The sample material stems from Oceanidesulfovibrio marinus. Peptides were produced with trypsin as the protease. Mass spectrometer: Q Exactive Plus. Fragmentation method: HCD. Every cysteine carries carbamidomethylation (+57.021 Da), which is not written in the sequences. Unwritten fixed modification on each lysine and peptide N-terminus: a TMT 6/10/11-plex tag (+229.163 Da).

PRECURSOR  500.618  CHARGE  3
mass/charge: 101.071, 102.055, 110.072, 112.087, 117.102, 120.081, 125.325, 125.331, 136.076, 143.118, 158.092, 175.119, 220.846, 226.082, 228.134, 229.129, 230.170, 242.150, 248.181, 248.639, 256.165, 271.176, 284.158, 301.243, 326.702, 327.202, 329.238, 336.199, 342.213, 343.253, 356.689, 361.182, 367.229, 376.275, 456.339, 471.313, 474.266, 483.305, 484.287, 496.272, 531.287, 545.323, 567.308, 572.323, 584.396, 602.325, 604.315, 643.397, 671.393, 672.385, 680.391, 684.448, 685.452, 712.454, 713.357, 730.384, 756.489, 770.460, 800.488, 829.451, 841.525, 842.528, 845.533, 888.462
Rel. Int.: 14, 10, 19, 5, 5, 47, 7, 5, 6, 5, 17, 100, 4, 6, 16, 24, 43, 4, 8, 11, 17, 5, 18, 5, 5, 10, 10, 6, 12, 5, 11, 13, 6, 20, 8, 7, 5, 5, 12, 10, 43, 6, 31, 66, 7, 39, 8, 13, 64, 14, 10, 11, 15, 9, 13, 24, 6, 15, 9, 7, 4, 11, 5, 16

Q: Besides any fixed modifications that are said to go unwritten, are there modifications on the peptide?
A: None.

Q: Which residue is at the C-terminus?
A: Arginine, symbol R.

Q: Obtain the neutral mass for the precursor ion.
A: Applying (m/z − 1.00728) × 3 yields 1498.832 Da.

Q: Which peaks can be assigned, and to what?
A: {"175.119": "y1", "361.182": "y3", "474.266": "y4", "531.287": "y5", "602.325": "y6", "730.384": "y7", "829.451": "y8", "572.323": "b4", "671.393": "b5", "770.460": "b6", "158.092": "y1-NH3", "713.357": "y7-NH3", "356.689": "y7-H2O²⁺", "643.397": "a5", "228.134": "VQ internal", "242.150": "AGL internal", "327.202": "VVQ internal", "101.071": "Q immonium", "112.087": "R-NH3 immonium", "230.170": "whole tag"}

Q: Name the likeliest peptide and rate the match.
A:
1) GVDAVVQAGLADR, almost certain

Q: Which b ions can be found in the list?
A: b4, b5 and b6.

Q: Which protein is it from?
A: ABC transporter substrate-binding protein (E8L03_15610, A0ABX6NI63), residues 95 to 107 (other genes whose proteins hold it: 1).

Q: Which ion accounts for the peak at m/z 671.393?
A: The ion b5 gives the peak at m/z 671.393; it corresponds to the first 5 residues (GVDAV), charge 1+.